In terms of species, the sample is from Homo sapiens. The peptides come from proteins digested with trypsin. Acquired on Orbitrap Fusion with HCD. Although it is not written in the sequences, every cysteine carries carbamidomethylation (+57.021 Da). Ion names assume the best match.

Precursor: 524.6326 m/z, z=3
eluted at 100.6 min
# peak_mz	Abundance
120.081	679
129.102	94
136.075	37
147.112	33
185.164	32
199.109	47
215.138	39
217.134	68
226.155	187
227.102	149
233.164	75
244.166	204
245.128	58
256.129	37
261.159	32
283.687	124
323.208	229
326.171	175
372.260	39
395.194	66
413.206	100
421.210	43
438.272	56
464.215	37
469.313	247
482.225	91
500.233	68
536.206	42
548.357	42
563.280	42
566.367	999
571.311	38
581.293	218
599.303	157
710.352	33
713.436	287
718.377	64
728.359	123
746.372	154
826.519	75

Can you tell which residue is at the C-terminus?
Lysine, symbol K.

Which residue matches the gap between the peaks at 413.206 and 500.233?
The difference is 87.027, which corresponds to serine (S), residue mass 87.032.

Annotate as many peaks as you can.
y1 at 147.112 | y2 at 244.166 | y3 at 372.260 | y4 at 469.313 | y5 at 566.367 | y5^2+ at 283.687 | y6 at 713.436 | y7 at 826.519 | b2 at 227.102 | b3 at 326.171 | b4 at 413.206 | b5 at 500.233 | b6 at 599.303 | b7 at 746.372 | y1-H2O at 129.102 | y2-H2O at 226.155 | b4-H2O at 395.194 | b5-H2O at 482.225 | b6-H2O at 581.293 | b7-H2O at 728.359 | a2 at 199.109 | a6 at 571.311 | a7 at 718.377 | int(FP-CO) at 217.134 | int(FI-CO) at 233.164 | int(FP) at 245.128 | int(FI) at 261.159 | int(PPK) at 323.208 | int(SSVF) at 421.210 | F immonium at 120.081

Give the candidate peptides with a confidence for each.
PEVSSVFIFPPKPK
Confidence: 0.99

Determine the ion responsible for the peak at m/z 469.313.
You are looking at y4 at m/z 469.313, which corresponds to the last 4 residues (PKPK), charge 1+.

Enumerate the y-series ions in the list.
y1, y2, y3, y4, y5, y6 and y7.